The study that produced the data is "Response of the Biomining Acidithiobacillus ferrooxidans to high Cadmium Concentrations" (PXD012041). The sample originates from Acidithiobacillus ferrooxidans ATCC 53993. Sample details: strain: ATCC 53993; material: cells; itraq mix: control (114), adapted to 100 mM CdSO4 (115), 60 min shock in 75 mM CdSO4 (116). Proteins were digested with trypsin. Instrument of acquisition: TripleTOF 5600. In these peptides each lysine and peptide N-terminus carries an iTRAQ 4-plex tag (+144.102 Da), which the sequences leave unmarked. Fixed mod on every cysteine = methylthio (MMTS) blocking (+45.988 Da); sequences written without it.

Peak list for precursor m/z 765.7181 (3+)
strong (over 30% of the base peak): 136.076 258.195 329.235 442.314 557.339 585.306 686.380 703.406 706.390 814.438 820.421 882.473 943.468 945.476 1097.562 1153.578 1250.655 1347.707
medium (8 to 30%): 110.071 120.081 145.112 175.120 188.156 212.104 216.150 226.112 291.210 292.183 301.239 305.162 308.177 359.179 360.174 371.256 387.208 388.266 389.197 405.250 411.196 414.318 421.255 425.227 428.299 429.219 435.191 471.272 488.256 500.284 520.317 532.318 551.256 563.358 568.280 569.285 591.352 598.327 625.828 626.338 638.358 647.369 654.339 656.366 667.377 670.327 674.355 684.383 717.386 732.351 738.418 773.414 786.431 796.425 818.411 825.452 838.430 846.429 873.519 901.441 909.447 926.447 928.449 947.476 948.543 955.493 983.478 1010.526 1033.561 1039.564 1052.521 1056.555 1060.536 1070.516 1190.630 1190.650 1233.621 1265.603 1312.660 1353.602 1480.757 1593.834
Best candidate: LIGYDNYSQSQGSAFVVFR
Posterior probability: 99%
Modified residues: only the fixed ones; Calculated mass: 2294.1453 Da; Mass error: -5.6 ppm; Matched intensity: 24%; Cleavages seen: 16 of 18; Protein: Ribulose bisphosphate carboxylase small subunit (cbbS-2, B7JB29); Observed mass: 2294.132 Da
What each peak is:
y1 175.120
y3 421.255
y4 520.317
y5 667.377
y6 738.418
y7 825.452
y8 882.473
y9 1010.526
y10 1097.562
y12 1312.660
b1 258.195
b3 428.299
b4 591.352
b5 706.390
b6 820.421
b7 983.478
b8 1070.516
y2-NH3 305.162
b8-H2O 1052.521
a4 563.358
a7 955.493
immonium F 120.081
immonium Y 136.076